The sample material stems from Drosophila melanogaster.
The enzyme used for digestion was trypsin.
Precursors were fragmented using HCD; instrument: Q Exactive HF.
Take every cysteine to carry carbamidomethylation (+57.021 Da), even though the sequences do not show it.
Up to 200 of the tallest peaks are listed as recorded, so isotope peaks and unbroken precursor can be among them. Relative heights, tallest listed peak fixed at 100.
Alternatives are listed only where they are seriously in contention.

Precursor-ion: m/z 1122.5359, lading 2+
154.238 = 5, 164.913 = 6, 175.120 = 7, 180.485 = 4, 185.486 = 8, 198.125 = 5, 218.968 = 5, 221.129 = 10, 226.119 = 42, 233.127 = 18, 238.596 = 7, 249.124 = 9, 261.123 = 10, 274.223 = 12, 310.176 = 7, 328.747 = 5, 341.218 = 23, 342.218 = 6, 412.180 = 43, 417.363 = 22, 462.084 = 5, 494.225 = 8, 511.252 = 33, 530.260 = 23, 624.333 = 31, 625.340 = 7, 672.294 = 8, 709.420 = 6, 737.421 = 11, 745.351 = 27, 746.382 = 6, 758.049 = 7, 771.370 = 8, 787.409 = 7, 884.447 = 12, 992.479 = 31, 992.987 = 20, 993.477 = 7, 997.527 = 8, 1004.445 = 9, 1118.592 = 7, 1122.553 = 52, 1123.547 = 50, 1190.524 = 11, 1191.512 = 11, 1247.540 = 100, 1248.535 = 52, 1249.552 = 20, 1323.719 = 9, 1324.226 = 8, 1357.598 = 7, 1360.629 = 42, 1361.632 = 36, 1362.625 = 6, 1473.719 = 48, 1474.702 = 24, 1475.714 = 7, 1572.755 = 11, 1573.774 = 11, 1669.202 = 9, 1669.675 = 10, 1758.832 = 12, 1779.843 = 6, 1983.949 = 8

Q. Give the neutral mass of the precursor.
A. The m/z less the proton mass (1.00728), all multiplied by 2, is 2243.057 Da.

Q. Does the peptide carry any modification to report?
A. No, none.

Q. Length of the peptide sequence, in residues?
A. 20 residues long.

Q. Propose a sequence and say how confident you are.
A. PYPQGEVLIGGECVSQGYYK
ID confidence: confident, 99%
Next best: none

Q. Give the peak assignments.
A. 1247.540 = y11, 1248.535 = y11 iso1, 1473.719 = y13, 412.180 = internal-PQGE, 226.119 = internal-PQ, 1360.629 = y12, 1361.632 = y12 iso1, 511.252 = internal-PQGEV, 624.333 = internal-PQGEVL, 992.479 = y18++, 745.351 = y6, 341.218 = internal-LIGG, 530.260 = y4, 992.987 = y18++ iso1, 233.127 = a2, 884.447 = b8, 1758.832 = y16, 1190.524 = y10, 1572.755 = y14, 261.123 = b2, 1004.445 = y8, 672.294 = b6, 997.527 = b9, 1983.949 = y18, 771.370 = b7, 625.340 = internal-PQGEVL iso1, 310.176 = y2, 1362.625 = y12 iso2, 342.218 = internal-LIGG iso1, 198.125 = internal-PQ-CO

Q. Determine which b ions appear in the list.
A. b2, b6, b7, b8 and b9.

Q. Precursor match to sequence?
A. +0.2 ppm, based on a calculated m/z of 1122.5357.

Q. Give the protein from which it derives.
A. long-chain-fatty-acid--CoA ligase (Acsl, A0A0B4KFE4), residues 531 to 550; the same sequence is also encoded elsewhere (other genes: 1).